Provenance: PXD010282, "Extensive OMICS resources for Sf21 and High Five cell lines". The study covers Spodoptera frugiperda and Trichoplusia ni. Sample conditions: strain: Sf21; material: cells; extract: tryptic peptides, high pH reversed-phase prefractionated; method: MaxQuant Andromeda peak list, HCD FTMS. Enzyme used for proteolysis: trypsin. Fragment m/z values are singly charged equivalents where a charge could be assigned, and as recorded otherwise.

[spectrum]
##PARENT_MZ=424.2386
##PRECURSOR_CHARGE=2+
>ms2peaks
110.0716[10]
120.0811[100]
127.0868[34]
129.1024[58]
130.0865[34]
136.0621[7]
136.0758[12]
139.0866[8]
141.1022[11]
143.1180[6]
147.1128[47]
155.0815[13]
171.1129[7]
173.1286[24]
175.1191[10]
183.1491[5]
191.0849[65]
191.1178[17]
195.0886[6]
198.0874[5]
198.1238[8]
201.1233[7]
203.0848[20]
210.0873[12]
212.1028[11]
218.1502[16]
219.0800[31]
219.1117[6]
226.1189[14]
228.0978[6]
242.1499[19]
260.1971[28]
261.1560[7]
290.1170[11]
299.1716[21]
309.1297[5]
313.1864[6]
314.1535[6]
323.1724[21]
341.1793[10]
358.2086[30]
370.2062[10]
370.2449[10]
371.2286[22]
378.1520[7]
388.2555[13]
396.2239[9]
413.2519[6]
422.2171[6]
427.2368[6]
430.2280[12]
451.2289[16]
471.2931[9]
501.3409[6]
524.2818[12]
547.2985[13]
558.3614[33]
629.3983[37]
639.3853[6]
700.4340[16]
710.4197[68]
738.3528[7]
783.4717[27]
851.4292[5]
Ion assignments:
- 147.1128: y_1 +K
- 260.1971: y_2 +L
- 388.2555: y_3 +Q
- 501.3409: y_4 +L
- 558.3614: y_5 +G
- 629.3983: y_6 +A
- 700.4340: y_7 +A
- 219.0800: b_2 +M(+15.99)A
- 290.1170: b_3 +A
- 129.1024: y_1-18
- 130.0865: y_1-17
- 370.2449: y_3-18
- 371.2286: y_3-17
- 155.0815: b_2-64
- 226.1189: b_3-64
- 396.2239: b_5-64
- 524.2818: b_6-64
- 191.0849: a_2
- 242.1499: AGL internal
- 299.1716: GLQ internal
- 313.1864: AAGL internal
- 370.2062: AGLQ internal
Peptide call: M(+15.99)AAGLQLK
Estimated confidence: firm
Alternative assignments: nothing close
Molecular formula: C36H66N10O11S; Calculated mass: 846.4633 Da; Precursor error: -0.8 ppm; Matched intensity: 46%; Observed mass: 846.463 Da